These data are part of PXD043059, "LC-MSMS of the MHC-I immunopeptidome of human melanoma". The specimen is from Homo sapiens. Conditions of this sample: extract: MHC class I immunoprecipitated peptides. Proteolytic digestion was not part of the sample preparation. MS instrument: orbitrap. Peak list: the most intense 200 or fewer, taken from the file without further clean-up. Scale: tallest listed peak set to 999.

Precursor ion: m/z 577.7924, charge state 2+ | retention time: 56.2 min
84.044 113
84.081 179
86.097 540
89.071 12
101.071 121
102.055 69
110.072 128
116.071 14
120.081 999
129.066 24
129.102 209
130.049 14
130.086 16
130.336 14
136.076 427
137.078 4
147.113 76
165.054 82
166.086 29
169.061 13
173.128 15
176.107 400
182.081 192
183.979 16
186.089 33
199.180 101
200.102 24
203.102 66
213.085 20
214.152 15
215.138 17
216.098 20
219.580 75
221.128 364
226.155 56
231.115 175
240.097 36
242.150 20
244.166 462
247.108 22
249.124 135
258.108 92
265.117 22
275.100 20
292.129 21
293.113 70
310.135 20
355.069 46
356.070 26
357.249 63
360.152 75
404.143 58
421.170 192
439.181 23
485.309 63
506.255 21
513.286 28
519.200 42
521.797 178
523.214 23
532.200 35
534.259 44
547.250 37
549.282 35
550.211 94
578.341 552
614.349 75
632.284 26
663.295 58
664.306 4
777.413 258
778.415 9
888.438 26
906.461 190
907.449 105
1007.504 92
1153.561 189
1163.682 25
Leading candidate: FTEYEQIPK
Posterior probability: 0.99
Modifications: none
Molecular formula: C54H79N11O17
Theoretical neutral mass: 1153.5655 Da
Precursor error: +4.1 ppm
Matched intensity: 65%
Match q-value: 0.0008
Protein: Tyrosine-protein phosphatase non-receptor type 14 (PTPN14, Q15678)
Location: 910-918
Organism: Homo sapiens
Measured neutral mass: 1153.570 Da
Order not fixed by the main ion series: none
Peak identities:
147.113	y1
244.166	y2
357.249	y3
485.309	y4
614.349	y5
777.413	y6
906.461	y7
1007.504	y8
249.124	b2
129.102	y1-H2O
130.086	y1-NH3
226.155	y2-H2O
231.115	b2-H2O
360.152	b3-H2O
523.214	b4-H2O
221.128	a2
240.097	int. EQ-H2O
242.150	int. QI
258.108	int. EQ
265.117	int. EY-CO
293.113	int. EY
421.170	int. YEQ
534.259	int. YEQI
550.211	int. EYEQ
84.044	immonium E-H2O
84.081	immonium K-NH3
86.097	immonium L/I
101.071	immonium Q
102.055	immonium E
120.081	immonium F
136.076	immonium Y
137.078	immonium Y 13C
778.415	y6 13C